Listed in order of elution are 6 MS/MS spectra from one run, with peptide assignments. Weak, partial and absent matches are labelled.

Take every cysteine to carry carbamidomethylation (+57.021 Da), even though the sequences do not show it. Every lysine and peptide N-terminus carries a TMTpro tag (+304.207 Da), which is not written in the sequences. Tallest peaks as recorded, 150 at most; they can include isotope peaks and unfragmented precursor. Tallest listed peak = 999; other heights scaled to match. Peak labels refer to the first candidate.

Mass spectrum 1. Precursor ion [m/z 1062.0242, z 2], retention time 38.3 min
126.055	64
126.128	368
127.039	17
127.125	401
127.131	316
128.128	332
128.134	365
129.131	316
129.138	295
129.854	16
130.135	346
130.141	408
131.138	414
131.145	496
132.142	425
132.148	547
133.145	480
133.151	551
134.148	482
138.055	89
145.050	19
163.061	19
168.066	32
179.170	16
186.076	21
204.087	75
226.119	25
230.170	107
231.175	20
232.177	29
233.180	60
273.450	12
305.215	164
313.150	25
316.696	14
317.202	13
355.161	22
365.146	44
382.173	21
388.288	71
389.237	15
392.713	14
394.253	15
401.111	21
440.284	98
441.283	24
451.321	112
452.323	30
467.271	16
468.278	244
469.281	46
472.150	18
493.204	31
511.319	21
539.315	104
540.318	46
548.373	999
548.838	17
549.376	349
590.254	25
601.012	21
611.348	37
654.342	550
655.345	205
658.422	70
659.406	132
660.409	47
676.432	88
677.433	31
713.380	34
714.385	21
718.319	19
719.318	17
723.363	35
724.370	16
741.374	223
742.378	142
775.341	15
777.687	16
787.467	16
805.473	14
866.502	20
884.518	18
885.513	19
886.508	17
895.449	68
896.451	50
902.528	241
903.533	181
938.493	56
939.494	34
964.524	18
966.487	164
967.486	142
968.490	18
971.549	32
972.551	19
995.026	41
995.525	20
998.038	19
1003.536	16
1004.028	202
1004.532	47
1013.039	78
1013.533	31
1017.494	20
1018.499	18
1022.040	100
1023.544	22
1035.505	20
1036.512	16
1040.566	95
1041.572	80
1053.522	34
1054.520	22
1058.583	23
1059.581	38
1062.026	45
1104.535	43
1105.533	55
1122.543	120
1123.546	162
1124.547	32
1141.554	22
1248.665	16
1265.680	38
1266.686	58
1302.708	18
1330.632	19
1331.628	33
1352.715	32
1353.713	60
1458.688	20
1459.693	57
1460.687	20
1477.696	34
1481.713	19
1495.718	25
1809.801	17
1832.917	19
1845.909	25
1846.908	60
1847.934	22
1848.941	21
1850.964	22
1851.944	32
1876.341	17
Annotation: 451.32 = y1 +K, 548.37 = y2 +P, 676.43 = y3 +Q, 805.47 = y4 +E, 902.53 = y5 +P, 468.28 = b1 +Y, 539.32 = b2 +A, 654.34 = b3 +D, 741.37 = b4 +S, 895.45 = b6 +PG, 966.49 = b7 +A, 1053.52 = b8 +S, 658.42 = y3-H2O, 659.41 = y3-NH3, 787.47 = y4-H2O, 884.52 = y5-H2O, 971.55 = y6-H3PO4, 1058.58 = y7-H3PO4, 723.36 = b4-H2O, 1035.51 = b8-H2O, 1122.54 = b9-H3PO4, 440.28 = a1, 511.32 = a2, 713.38 = a4, 938.49 = a7, 226.12 = int QP, 313.15 = int SPGA, 355.16 = int PEQ, 305.22 = intact tag, 126.13 = reporter ion, 127.13 = reporter ion, 127.13 = reporter ion, 128.13 = reporter ion, 128.13 = reporter ion, 129.13 = reporter ion, 129.14 = reporter ion, 130.14 = reporter ion, 130.14 = reporter ion, 131.14 = reporter ion, 131.15 = reporter ion, 132.14 = reporter ion, 132.15 = reporter ion, 133.15 = reporter ion, 133.15 = reporter ion, 134.15 = reporter ion, 452.32 = y1 isotope, 469.28 = b1 isotope, 540.32 = b2 isotope, 549.38 = y2 isotope, 655.35 = b3 isotope, 660.41 = y3-NH3 isotope, 677.43 = y3 isotope, 714.39 = a4 isotope, 724.37 = b4-H2O isotope, 742.38 = b4 isotope, 896.45 = b6 isotope, 903.53 = y5 isotope, 939.49 = a7 isotope, 967.49 = b7 isotope, 968.49 = b7 2nd isotope, 972.55 = y6-H3PO4 isotope, 1036.51 = b8-H2O isotope, 1054.52 = b8 isotope, 1059.58 = y7-H3PO4 isotope, 1123.55 = b9-H3PO4 isotope, 1124.55 = b9-H3PO4 2nd isotope
Candidate sequences: {"YADSPGASS(ph)PEQPK as its M+1 isotope": "very strong, 98%"}

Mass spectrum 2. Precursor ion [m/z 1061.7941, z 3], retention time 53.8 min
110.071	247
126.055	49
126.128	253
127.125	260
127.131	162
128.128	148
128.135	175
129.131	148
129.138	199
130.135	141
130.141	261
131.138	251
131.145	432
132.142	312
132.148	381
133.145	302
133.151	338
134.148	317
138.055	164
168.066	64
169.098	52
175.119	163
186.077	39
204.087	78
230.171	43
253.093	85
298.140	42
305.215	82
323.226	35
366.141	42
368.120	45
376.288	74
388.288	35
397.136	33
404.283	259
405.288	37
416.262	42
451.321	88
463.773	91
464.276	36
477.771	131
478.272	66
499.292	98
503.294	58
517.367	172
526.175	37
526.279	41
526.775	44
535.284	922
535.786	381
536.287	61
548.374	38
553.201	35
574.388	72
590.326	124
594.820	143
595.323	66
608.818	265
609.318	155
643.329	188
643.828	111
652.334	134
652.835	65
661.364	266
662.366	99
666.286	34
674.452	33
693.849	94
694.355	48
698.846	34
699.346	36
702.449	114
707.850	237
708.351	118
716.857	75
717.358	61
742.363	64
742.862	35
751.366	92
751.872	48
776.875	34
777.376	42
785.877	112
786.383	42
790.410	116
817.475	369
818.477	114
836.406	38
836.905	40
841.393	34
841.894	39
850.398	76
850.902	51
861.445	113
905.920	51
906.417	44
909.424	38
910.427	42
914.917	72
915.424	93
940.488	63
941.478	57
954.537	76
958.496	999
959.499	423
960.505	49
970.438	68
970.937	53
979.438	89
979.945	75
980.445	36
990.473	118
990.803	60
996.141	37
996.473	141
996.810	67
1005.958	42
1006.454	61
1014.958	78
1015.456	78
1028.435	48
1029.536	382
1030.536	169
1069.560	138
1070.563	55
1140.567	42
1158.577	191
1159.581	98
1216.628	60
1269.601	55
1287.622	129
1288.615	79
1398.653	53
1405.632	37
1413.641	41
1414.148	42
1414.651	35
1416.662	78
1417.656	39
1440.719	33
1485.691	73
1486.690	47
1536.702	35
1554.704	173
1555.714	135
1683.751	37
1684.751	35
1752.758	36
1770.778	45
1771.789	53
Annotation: 175.12 = y1 +R, 416.26 = y4 +GAL, 503.29 = y5 +S, 590.33 = y6 +S, 661.36 = y7 +A, 790.41 = y8 +E, 861.45 = y9 +A, 958.50 = y10 +P, 1029.54 = y11 +A, 1158.58 = y12 +E, 1287.62 = y13 +E, 1416.66 = y14 +E, 404.28 = b1 +V, 517.37 = b2 +I, 574.39 = b3 +G, 702.45 = b4 +Q, 817.48 = b5 +D, 954.54 = b6 +H, 477.77 = b6^2+, 1069.56 = b7 +D, 535.28 = b7^2+, 1216.63 = b8 +F, 608.82 = b8^2+, 652.33 = b9^2+ +S, 716.86 = b10^2+ +E, 940.49 = y10-H2O, 941.48 = y10-NH3, 1140.57 = y12-H2O, 1269.60 = y13-H2O, 1398.65 = y14-H2O, 1485.69 = y15-H3PO4, 526.28 = b7-H2O^2+, 526.78 = b7-NH3^2+, 643.33 = b9-H2O^2+, 707.85 = b10-H2O^2+, 751.37 = b11-H3PO4^2+, 1028.44 = b15-H3PO4^2+, 376.29 = a1, 674.45 = a4, 169.10 = int AP, 253.09 = int DH, 298.14 = int EAP, 368.12 = int DHD, 110.07 = immonium H, 305.22 = intact tag, 126.13 = reporter ion, 127.13 = reporter ion, 127.13 = reporter ion, 128.13 = reporter ion, 128.14 = reporter ion, 129.13 = reporter ion, 129.14 = reporter ion, 130.14 = reporter ion, 130.14 = reporter ion, 131.14 = reporter ion, 131.15 = reporter ion, 132.14 = reporter ion, 132.15 = reporter ion, 133.15 = reporter ion, 133.15 = reporter ion, 134.15 = reporter ion, 405.29 = b1 isotope, 478.27 = b6^2+ isotope, 535.79 = b7^2+ isotope, 536.29 = b7^2+ 2nd isotope, 609.32 = b8^2+ isotope, 643.83 = b9-H2O^2+ isotope, 652.84 = b9^2+ isotope, 662.37 = y7 isotope, 708.35 = b10-H2O^2+ isotope, 717.36 = b10^2+ isotope, 751.87 = b11-H3PO4^2+ isotope, 818.48 = b5 isotope, 959.50 = y10 isotope, 960.51 = y10 2nd isotope, 1030.54 = y11 isotope, 1070.56 = b7 isotope, 1159.58 = y12 isotope, 1288.62 = y13 isotope, 1417.66 = y14 isotope, 1486.69 = y15-H3PO4 isotope
Candidate sequences: {"VIGQDHDFSES(ph)S(ph)EEEAPAEASSGALR as its M+1 isotope": "weak, 50%", "VIGQDHDFS(ph)ESS(ph)EEEAPAEASSGALR as its M+1 isotope": "weak, 45%"}
These differ only in where the modification sits.

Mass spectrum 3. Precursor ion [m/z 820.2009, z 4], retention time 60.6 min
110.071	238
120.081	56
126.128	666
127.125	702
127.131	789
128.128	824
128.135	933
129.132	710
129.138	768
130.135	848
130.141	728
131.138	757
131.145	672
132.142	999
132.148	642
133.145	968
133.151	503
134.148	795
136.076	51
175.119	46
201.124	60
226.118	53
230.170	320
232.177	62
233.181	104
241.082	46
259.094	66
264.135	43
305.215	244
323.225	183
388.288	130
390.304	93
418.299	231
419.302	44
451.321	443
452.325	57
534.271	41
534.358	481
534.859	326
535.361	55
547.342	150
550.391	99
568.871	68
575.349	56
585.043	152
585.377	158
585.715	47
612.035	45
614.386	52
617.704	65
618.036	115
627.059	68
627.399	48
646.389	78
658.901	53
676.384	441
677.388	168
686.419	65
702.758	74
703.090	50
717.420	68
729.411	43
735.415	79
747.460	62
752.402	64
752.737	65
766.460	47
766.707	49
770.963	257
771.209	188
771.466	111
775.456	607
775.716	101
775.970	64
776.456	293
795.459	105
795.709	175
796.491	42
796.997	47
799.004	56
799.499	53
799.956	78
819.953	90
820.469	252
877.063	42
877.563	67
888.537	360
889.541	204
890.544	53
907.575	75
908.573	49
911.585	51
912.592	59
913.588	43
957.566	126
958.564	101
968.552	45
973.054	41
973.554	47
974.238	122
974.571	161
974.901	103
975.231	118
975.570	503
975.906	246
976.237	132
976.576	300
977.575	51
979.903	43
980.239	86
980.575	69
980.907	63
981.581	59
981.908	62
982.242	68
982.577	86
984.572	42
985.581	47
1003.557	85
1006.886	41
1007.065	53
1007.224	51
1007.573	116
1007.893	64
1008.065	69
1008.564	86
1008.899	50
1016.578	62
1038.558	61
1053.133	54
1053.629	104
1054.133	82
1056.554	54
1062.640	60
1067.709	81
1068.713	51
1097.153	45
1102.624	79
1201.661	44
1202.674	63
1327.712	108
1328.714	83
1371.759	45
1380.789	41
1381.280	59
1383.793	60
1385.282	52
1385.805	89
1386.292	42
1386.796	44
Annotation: 451.32 = y1 +K, 1067.71 = y4 +PSK, 534.36 = y4^2+, 617.70 = y8^3+, 418.30 = b1 +I, 547.34 = b2 +E, 676.38 = b3 +E, 775.46 = b4 +V, 888.54 = b5 +L, 975.57 = b6 +S, 1201.66 = b8 +PE, 568.87 = y5-H3PO4^2+, 877.06 = y8-H3PO4^2+, 957.57 = b6-H2O, 1327.71 = b10-H3PO4, 390.30 = a1, 747.46 = a4, 305.22 = intact tag, 126.13 = reporter ion, 127.13 = reporter ion, 127.13 = reporter ion, 128.13 = reporter ion, 128.14 = reporter ion, 129.13 = reporter ion, 129.14 = reporter ion, 130.14 = reporter ion, 130.14 = reporter ion, 131.14 = reporter ion, 131.15 = reporter ion, 132.14 = reporter ion, 132.15 = reporter ion, 133.15 = reporter ion, 133.15 = reporter ion, 134.15 = reporter ion, 419.30 = b1 isotope, 452.33 = y1 isotope, 534.86 = y4^2+ isotope, 535.36 = y4^2+ 2nd isotope, 618.04 = y8^3+ isotope, 677.39 = b3 isotope, 776.46 = b4 isotope, 877.56 = y8-H3PO4^2+ isotope, 889.54 = b5 isotope, 890.54 = b5 2nd isotope, 958.56 = b6-H2O isotope, 976.58 = b6 isotope, 977.58 = b6 2nd isotope, 1068.71 = y4 isotope, 1202.67 = b8 isotope, 1328.71 = b10-H3PO4 isotope
Candidate sequences: {"IEEVLSPEGS(ph)PSKS(ph)PSKK as its M+2 isotope": "strong, 90%"}

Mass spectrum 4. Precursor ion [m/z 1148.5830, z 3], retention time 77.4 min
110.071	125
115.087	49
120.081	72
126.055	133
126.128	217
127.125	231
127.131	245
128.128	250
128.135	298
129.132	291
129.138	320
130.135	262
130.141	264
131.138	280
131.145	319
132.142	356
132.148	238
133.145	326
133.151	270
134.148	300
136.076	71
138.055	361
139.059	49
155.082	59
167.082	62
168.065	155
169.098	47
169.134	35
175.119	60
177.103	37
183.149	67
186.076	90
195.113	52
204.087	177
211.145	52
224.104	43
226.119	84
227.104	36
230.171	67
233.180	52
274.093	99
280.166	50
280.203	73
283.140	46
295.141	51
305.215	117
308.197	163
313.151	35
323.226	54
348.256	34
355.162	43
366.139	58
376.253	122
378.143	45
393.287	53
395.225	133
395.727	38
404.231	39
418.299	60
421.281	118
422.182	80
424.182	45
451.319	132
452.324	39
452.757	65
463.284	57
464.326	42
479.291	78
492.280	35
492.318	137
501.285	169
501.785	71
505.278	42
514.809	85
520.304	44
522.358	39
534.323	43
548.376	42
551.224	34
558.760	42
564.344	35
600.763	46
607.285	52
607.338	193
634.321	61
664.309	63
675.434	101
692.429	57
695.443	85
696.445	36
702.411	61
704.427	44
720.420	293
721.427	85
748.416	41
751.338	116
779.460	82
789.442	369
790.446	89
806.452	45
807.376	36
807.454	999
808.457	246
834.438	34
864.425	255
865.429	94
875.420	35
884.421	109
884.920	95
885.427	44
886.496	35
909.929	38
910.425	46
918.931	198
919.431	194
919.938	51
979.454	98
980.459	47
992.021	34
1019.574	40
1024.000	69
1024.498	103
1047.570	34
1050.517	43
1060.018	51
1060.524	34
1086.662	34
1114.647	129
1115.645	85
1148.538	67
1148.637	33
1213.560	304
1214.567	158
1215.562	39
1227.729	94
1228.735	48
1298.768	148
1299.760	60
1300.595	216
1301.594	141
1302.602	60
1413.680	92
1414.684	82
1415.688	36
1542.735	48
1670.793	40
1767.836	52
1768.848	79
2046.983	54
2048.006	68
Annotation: 175.12 = y1 +R, 422.18 = y3 +SC, 551.22 = y4 +E, 664.31 = y5 +L, 751.34 = y6 +S, 864.43 = y7 +L, 979.45 = y8 +D, 558.76 = y9^2+ +H, 1213.56 = y10 +P, 607.29 = y10^2+, 1300.60 = y11 +S, 1413.68 = y12 +I, 1542.74 = y13 +E, 807.38 = y14^2+ +A, 1670.79 = y15 +G, 1767.84 = y16 +P, 884.42 = y16^2+, 376.25 = b1 +A, 463.28 = b2 +S, 520.30 = b3 +G, 607.34 = b4 +S, 720.42 = b5 +L, 807.45 = b6 +S, 1114.65 = b9 +PPI, 1227.73 = b10 +L, 1298.77 = b11 +A, 875.42 = y16-H2O^2+, 918.93 = y17-H3PO4^2+, 2046.98 = y19-H3PO4, 1024.00 = y19-H3PO4^2+, 702.41 = b5-H2O, 789.44 = b6-H2O, 886.50 = b7-H2O, 348.26 = a1, 692.43 = a5, 779.46 = a6, 155.08 = int PG, 169.10 = int AP, 183.15 = int PI-CO, 195.11 = int PP, 211.15 = int PI, 226.12 = int PGA, 308.20 = int PPI, 355.16 = int PGAE, 378.14 = int PLS(ph), 421.28 = int PPIL, 492.32 = int PPILA, 110.07 = immonium H, 305.22 = intact tag, 126.13 = reporter ion, 127.13 = reporter ion, 127.13 = reporter ion, 128.13 = reporter ion, 128.14 = reporter ion, 129.13 = reporter ion, 129.14 = reporter ion, 130.14 = reporter ion, 130.14 = reporter ion, 131.14 = reporter ion, 131.15 = reporter ion, 132.14 = reporter ion, 132.15 = reporter ion, 133.15 = reporter ion, 133.15 = reporter ion, 134.15 = reporter ion, 721.43 = b5 isotope, 790.45 = b6-H2O isotope, 808.46 = b6 isotope, 865.43 = y7 isotope, 884.92 = y16^2+ isotope, 885.43 = y16^2+ 2nd isotope, 919.43 = y17-H3PO4^2+ isotope, 919.94 = y17-H3PO4^2+ 2nd isotope, 980.46 = y8 isotope, 1024.50 = y19-H3PO4^2+ isotope, 1115.65 = b9 isotope, 1214.57 = y10 isotope, 1215.56 = y10 2nd isotope, 1228.74 = b10 isotope, 1301.59 = y11 isotope, 1302.60 = y11 2nd isotope, 1414.68 = y12 isotope, 1415.69 = y12 2nd isotope, 1768.85 = y16 isotope
Candidate sequences: {"ASGSLSPPILAPLS(ph)PGAEISPHDLSLESCR as its M+1 isotope": "very strong, 99%"}

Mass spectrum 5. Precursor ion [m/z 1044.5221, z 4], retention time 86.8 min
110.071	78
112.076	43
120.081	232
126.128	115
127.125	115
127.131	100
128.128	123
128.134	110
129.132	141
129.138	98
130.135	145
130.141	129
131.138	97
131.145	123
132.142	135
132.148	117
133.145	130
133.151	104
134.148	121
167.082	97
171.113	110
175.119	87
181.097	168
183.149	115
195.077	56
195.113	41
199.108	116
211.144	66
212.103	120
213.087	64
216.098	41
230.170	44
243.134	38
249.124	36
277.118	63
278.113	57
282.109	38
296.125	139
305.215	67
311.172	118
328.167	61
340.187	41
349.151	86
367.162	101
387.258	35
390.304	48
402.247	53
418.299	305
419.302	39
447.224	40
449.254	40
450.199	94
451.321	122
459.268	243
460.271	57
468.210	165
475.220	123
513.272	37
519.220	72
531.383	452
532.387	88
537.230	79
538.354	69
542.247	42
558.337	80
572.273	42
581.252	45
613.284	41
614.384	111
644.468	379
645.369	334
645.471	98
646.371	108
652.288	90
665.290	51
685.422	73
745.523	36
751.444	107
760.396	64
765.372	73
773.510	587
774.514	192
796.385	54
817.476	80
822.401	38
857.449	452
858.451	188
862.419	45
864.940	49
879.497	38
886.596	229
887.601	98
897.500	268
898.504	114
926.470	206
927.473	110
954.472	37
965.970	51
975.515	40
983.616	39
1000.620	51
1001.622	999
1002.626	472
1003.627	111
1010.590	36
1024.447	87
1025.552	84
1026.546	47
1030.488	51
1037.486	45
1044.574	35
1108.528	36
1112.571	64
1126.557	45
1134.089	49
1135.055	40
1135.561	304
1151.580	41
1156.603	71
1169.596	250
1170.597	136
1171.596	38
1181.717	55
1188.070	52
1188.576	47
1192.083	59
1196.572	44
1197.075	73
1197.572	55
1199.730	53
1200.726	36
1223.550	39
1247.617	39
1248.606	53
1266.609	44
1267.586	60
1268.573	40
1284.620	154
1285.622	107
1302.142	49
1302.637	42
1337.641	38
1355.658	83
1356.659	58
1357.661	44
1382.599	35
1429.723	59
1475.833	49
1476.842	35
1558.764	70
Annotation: 175.12 = y1 +R, 402.25 = y4 +GGL, 459.27 = y5 +G, 558.34 = y6 +V, 645.37 = y7 +S, 760.40 = y8 +D, 857.45 = y9 +P, 1024.45 = y10 +S(ph), 418.30 = b1 +L, 531.38 = b2 +I, 644.47 = b3 +L, 773.51 = b4 +E, 886.60 = b5 +L, 1001.62 = b6 +D, 1199.73 = b8 +PT, 1475.83 = b10 +FE, 926.47 = y10-H3PO4, 513.27 = y11-H3PO4^2+, 1112.57 = y12-H3PO4, 1169.60 = y13-H3PO4, 983.62 = b6-H2O, 1181.72 = b8-H2O, 390.30 = a1, 171.11 = int LG, 181.10 = int PT-H2O, 183.15 = int PI-CO, 199.11 = int PT, 211.14 = int PI, 213.09 = int DP, 216.10 = int SQ, 243.13 = int LE, 249.12 = int TF, 277.12 = int FE, 340.19 = int EPI, 449.25 = int IPTH, 475.22 = int PTFE, 572.27 = int PTFEP, 581.25 = int PTHMN, 652.29 = int PTHMNA, 110.07 = immonium H, 120.08 = immonium F, 305.22 = intact tag, 126.13 = reporter ion, 127.13 = reporter ion, 127.13 = reporter ion, 128.13 = reporter ion, 128.13 = reporter ion, 129.13 = reporter ion, 129.14 = reporter ion, 130.14 = reporter ion, 130.14 = reporter ion, 131.14 = reporter ion, 131.15 = reporter ion, 132.14 = reporter ion, 132.15 = reporter ion, 133.15 = reporter ion, 133.15 = reporter ion, 134.15 = reporter ion, 419.30 = b1 isotope, 460.27 = y5 isotope, 532.39 = b2 isotope, 645.47 = b3 isotope, 646.37 = y7 isotope, 774.51 = b4 isotope, 858.45 = y9 isotope, 887.60 = b5 isotope, 927.47 = y10-H3PO4 isotope, 1002.63 = b6 isotope, 1003.63 = b6 2nd isotope, 1170.60 = y13-H3PO4 isotope, 1171.60 = y13-H3PO4 2nd isotope, 1200.73 = b8 isotope, 1476.84 = b10 isotope
Candidate sequences: {"LILELDPTFEPIPTHMNALGSQANGSVS(ph)PDSVGGGLR as its M+1 isotope": "strong, 90%"}

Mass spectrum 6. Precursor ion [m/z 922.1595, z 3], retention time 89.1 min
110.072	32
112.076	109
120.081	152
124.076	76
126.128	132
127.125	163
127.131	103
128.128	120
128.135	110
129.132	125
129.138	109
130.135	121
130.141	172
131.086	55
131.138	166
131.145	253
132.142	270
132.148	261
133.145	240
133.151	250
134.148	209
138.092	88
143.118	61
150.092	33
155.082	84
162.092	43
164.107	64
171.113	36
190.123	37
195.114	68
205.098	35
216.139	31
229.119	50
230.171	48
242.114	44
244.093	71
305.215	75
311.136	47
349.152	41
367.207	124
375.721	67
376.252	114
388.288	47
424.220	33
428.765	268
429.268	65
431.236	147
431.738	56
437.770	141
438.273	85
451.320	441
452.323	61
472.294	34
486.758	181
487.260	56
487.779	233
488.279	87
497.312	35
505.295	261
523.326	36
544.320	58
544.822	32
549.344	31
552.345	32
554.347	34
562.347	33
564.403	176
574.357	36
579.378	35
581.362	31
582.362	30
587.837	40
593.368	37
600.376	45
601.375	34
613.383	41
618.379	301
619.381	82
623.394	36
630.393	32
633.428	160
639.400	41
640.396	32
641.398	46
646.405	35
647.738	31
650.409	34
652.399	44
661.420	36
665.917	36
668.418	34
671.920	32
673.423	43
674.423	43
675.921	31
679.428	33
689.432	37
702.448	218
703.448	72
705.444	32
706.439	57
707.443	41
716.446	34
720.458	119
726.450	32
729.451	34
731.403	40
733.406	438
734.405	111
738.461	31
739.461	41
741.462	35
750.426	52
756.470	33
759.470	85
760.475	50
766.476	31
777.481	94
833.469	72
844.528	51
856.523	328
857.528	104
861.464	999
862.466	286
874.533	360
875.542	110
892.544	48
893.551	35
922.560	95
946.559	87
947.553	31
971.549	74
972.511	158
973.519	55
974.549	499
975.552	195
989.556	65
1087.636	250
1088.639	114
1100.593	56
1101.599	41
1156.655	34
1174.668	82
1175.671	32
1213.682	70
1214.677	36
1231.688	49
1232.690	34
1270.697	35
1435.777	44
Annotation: 451.32 = y1 +K, 564.40 = y2 +L, 731.40 = y3 +S(ph), 972.51 = y6 +PGS, 486.76 = y6^2+, 376.25 = b1 +A, 505.30 = b2 +E, 618.38 = b3 +L, 733.41 = b4 +D, 861.46 = b5 +Q, 974.55 = b6 +L, 1087.64 = b7 +L, 1174.67 = b8 +S, 1231.69 = b9 +G, 1435.78 = b11 +FG, 633.43 = y3-H3PO4, 720.46 = y4-H3PO4, 777.48 = y5-H3PO4, 874.53 = y6-H3PO4, 437.77 = y6-H3PO4^2+, 989.56 = y7-H3PO4, 1156.66 = b8-H2O, 1213.68 = b9-H2O, 833.47 = a5, 946.56 = a6, 143.12 = int GL-CO, 155.08 = int PG, 171.11 = int GL, 205.10 = int GF, 229.12 = int LD, 242.11 = int PGS, 244.09 = int DQ, 349.15 = int SGFG, 120.08 = immonium F, 305.22 = intact tag, 126.13 = reporter ion, 127.13 = reporter ion, 127.13 = reporter ion, 128.13 = reporter ion, 128.14 = reporter ion, 129.13 = reporter ion, 129.14 = reporter ion, 130.14 = reporter ion, 130.14 = reporter ion, 131.14 = reporter ion, 131.15 = reporter ion, 132.14 = reporter ion, 132.15 = reporter ion, 133.15 = reporter ion, 133.15 = reporter ion, 134.15 = reporter ion, 438.27 = y6-H3PO4^2+ isotope, 452.32 = y1 isotope, 487.26 = y6^2+ isotope, 619.38 = b3 isotope, 734.41 = b4 isotope, 862.47 = b5 isotope, 875.54 = y6-H3PO4 isotope, 973.52 = y6 isotope, 975.55 = b6 isotope, 1088.64 = b7 isotope, 1175.67 = b8 isotope, 1214.68 = b9-H2O isotope, 1232.69 = b9 isotope
Candidate sequences: {"AELDQLLSGFGLEDPGSS(ph)LK": "strong, 90%"}

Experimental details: The origin of the sample is Homo sapiens. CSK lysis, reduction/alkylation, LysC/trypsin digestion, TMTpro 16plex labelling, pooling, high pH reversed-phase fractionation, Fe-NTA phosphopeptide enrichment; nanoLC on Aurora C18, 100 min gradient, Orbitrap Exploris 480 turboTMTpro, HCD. Protease used: trypsin. Run on Orbitrap Exploris 480, fragmented with HCD.